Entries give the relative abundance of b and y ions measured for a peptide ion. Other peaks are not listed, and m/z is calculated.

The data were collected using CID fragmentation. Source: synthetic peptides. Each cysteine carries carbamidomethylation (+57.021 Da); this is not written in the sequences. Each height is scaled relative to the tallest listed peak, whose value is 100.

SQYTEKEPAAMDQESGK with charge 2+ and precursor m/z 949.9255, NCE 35
291.166 (3) y3
379.161 (3) b3
420.209 (2) y4
433.190 (1) y8++
480.209 (2) b4
482.225 (1) b8++
517.235 (1) y10++
548.267 (13) y5
553.262 (1) b10++
609.251 (6) b5
618.782 (1) b11++
645.803 (2) y12++
663.294 (10) y6
676.295 (1) b12++
710.325 (1) y13++
737.346 (4) b6
740.325 (1) b13++
760.849 (7) y14++
794.335 (11) y7
804.846 (1) b14++
842.380 (19) y15++
848.362 (22) b15++
865.372 (12) y8
866.389 (50) b7
876.873 (1) b16++
906.409 (2) y16++
936.409 (3) y9
963.442 (1) b8
1033.462 (100) y10
1034.479 (60) b9
1105.516 (6) b10
1162.505 (30) y11
1236.557 (7) b11
1290.599 (20) y12
1351.583 (16) b12
1419.642 (7) y13
1479.642 (2) b13
1520.690 (5) y14
1608.685 (5) b14
1683.753 (3) y15
1695.717 (1) b15
1752.738 (1) b16

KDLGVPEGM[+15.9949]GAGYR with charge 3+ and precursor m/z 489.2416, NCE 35
175.119 (1) y1
179.110 (1) b3++
198.106 (1) y3++
233.624 (1) y4++
244.129 (1) b2
257.155 (1) b5++
262.135 (1) y5++
305.682 (1) b6++
335.652 (2) y6++
338.182 (1) y2
357.213 (1) b3
364.163 (3) y7++
370.203 (1) b7++
395.204 (5) y3
398.714 (1) b8++
414.235 (1) b4
466.241 (2) y4
472.231 (7) b9++
477.211 (100) y9++
500.742 (1) b10++
513.303 (48) b5
523.262 (8) y5
526.745 (1) y10++
536.261 (4) b11++
555.256 (1) y11++
564.771 (1) b12++
610.356 (1) b6
611.798 (1) y12++
646.303 (1) b13++
669.311 (1) y13++
670.298 (1) y6
727.319 (1) y7
739.398 (2) b7
796.420 (1) b8
856.362 (1) y8
943.455 (1) b9
953.415 (1) y9
1000.477 (1) b10

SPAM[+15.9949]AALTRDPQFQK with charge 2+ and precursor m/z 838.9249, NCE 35
256.129 (1) b3
275.171 (1) y2
403.165 (1) b4
422.240 (7) y3
458.239 (1) b9++
474.202 (1) b5
510.267 (1) y8++
545.239 (3) b6
550.298 (3) y4
564.279 (4) b11++
566.809 (3) y9++
602.328 (3) y10++
628.309 (5) b12++
647.351 (100) y5
658.323 (2) b7
701.843 (2) b13++
711.364 (49) y12++
746.882 (4) y13++
759.371 (2) b8
762.378 (5) y6
765.872 (9) b14++
795.409 (9) y14++
915.472 (5) b9
918.479 (3) y7
1019.527 (6) y8
1030.499 (87) b10
1127.551 (1) b11
1132.611 (7) y9
1203.648 (4) y10
1255.610 (5) b12
1274.685 (2) y11
1402.678 (6) b13
1421.721 (1) y12
1530.737 (33) b14

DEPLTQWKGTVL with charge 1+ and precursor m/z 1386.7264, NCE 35
389.239 (1) y4
455.214 (1) b4
517.334 (14) y5
556.261 (3) b5
684.320 (9) b6
703.414 (18) y6
831.472 (4) y7
870.399 (37) b7
932.520 (10) y8
998.494 (6) b8
1045.604 (2) y9
1055.516 (21) b9
1142.657 (62) y10
1156.563 (41) b10
1255.632 (100) b11
1271.699 (42) y11

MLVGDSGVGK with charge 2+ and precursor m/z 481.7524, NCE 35
147.113 (1) y1
204.134 (2) y2
224.132 (1) y5++
245.132 (39) b2
303.203 (1) y3
310.156 (1) y7++
344.200 (14) b3
359.690 (5) y8++
401.222 (1) b4
416.232 (2) y9++
447.256 (4) y5
516.249 (2) b5
562.283 (3) y6
603.281 (1) b6
619.305 (46) y7
660.302 (1) b7
718.373 (100) y8
759.371 (3) b8
816.392 (1) b9
831.457 (7) y9

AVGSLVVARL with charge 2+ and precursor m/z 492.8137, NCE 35
171.113 (8) b2
228.134 (2) b3
279.192 (1) y5++
288.203 (12) y2
315.166 (4) b4
335.734 (1) y6++
359.240 (20) y3
379.250 (1) y7++
407.761 (2) y8++
427.266 (100) b9++
428.250 (21) b5
457.295 (2) y9++
458.309 (41) y4
527.319 (21) b6
557.377 (53) y5
626.387 (11) b7
670.461 (14) y6
697.424 (9) b8
757.493 (4) y7
814.515 (43) y8
853.525 (9) b9
913.583 (1) y9

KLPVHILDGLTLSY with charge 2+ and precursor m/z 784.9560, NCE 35
242.186 (1) b2
269.113 (6) y2
339.239 (1) b3
382.197 (3) y3
401.271 (1) b7++
438.307 (4) b4
458.784 (1) b8++
483.245 (4) y4
487.295 (1) b9++
543.837 (3) b10++
566.306 (1) y10++
575.366 (5) b5
594.361 (23) b11++
596.329 (2) y5
615.840 (1) y11++
650.903 (60) b12++
653.350 (5) y6
664.366 (5) y12++
688.450 (14) b6
694.419 (100) b13++
768.377 (5) y7
801.535 (9) b7
881.461 (9) y8
916.561 (17) b8
973.583 (2) b9
994.546 (3) y9
1086.667 (24) b10
1131.604 (10) y10
1187.715 (11) b11
1230.673 (1) y11
1300.799 (7) b12
1327.726 (12) y12
1387.831 (1) b13
1440.810 (1) y13

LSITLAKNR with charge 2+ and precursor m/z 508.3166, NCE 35
175.119 (11) y1
201.123 (9) b2
244.651 (1) y4++
289.162 (27) y2
301.193 (6) y5++
314.207 (6) b3
351.716 (31) y6++
364.239 (1) b7++
408.259 (88) y7++
415.255 (18) b4
417.257 (43) y3
421.261 (1) b8++
451.775 (81) y8++
488.294 (97) y4
528.339 (4) b5
599.376 (6) b6
601.378 (66) y5
702.426 (100) y6
727.471 (53) b7
815.510 (22) y7
841.514 (9) b8
902.542 (6) y8

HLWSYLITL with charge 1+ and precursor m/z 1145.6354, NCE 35
346.234 (1) y3
437.230 (4) b3
459.318 (2) y4
524.262 (2) b4
622.381 (1) y5
687.325 (8) b5
709.413 (5) y6
800.409 (52) b6
895.492 (20) y7
913.493 (100) b7
1008.576 (1) y8
1014.541 (40) b8

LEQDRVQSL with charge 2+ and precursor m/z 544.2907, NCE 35
219.134 (46) y2
243.134 (30) b2
321.664 (1) b5++
347.193 (11) y3
359.198 (4) y6++
371.193 (9) b3
371.198 (9) b6++
423.227 (28) y7++
435.227 (32) b7++
446.261 (5) y4
478.743 (100) b8++
486.219 (8) b4
487.749 (25) y8++
602.362 (7) y5
642.321 (14) b5
717.389 (16) y6
741.389 (38) b6
845.448 (48) y7
869.448 (95) b7
956.480 (5) b8
974.490 (4) y8

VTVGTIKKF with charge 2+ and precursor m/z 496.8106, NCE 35
166.086 (11) y1
201.123 (25) b2
294.181 (20) y2
300.192 (1) b3
318.708 (2) y5++
347.218 (6) y6++
350.224 (1) b7++
357.213 (4) b4
396.753 (100) y7++
414.271 (20) b8++
422.276 (17) y3
447.276 (68) y8++
458.261 (2) b5
535.360 (13) y4
571.345 (8) b6
636.408 (13) y5
693.429 (66) y6
699.440 (8) b7
792.498 (61) y7
827.535 (24) b8
893.545 (7) y8

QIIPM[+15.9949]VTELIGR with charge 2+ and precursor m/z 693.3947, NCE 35
232.140 (3) y2
242.150 (6) b2
345.224 (2) y3
355.234 (13) b3
394.237 (1) y7++
452.287 (1) b4
458.309 (5) y4
467.755 (1) y8++
516.281 (100) y9++
572.823 (16) y10++
587.351 (3) y5
599.322 (1) b5
629.365 (2) y11++
688.399 (3) y6
698.391 (1) b6
787.467 (4) y7
799.438 (1) b7
928.481 (1) b8
934.503 (2) y8
1031.555 (62) y9
1041.565 (1) b9
1144.639 (10) y10
1154.649 (2) b10
1211.670 (1) b11
1257.724 (1) y11